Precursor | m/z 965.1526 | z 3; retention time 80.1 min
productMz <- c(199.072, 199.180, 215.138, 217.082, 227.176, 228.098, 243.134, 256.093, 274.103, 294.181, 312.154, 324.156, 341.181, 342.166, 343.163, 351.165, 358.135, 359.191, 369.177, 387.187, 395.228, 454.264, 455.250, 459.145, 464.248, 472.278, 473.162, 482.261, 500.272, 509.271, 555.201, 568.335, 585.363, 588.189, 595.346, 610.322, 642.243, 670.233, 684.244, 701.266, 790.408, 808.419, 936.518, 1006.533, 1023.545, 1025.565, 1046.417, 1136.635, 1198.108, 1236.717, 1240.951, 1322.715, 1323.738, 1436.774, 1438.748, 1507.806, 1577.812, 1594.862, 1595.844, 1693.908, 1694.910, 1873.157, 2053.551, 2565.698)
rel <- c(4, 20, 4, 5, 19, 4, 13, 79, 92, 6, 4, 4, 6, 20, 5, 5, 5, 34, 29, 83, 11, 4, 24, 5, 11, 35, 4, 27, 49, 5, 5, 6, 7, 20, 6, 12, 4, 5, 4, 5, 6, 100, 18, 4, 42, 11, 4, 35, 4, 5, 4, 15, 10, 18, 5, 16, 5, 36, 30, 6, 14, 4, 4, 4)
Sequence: GSEILIDDNSEVNANSVISKPTTNTFK
Match probability: 99%
Close rivals: none close
Calculated monoisotopic mass: 2892.4353 Da; Precursor mass error: +0.2 ppm; Backbone bonds with an ion: 13 of 26; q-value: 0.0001; Protein match: Multifunctional fusion protein (rpoB, A0A387LAS3); Protein's organism: Helicobacter pylori; Neutral mass: 2892.436 Da; Residues whose order the peaks leave open: G1-E3, I6-N13, N15-V17, P21-T22, F26-K27
Annotated peaks:
m/z 199.072: SE-H2O internal
m/z 199.180: IL-CO internal
m/z 215.138: EI-CO internal
m/z 217.082: SE internal
m/z 227.176: IL internal
m/z 243.134: EI internal
m/z 256.093: b3-H2O
m/z 274.103: b3
m/z 294.181: y2
m/z 343.163: EVN internal
m/z 359.191: a4
m/z 369.177: b4-H2O
m/z 387.187: b4
m/z 395.228: y3
m/z 472.278: a5
m/z 482.261: b5-H2O
m/z 500.272: b5
m/z 509.271: y4
m/z 595.346: b6-H2O
m/z 610.322: y5
m/z 790.408: y7-H2O
m/z 808.419: y7
m/z 936.518: y8
m/z 1023.545: y9
m/z 1136.635: y10
m/z 1436.774: y13
m/z 1507.806: y14

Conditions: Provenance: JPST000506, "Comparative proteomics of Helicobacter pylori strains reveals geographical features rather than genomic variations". Digestion: trypsin.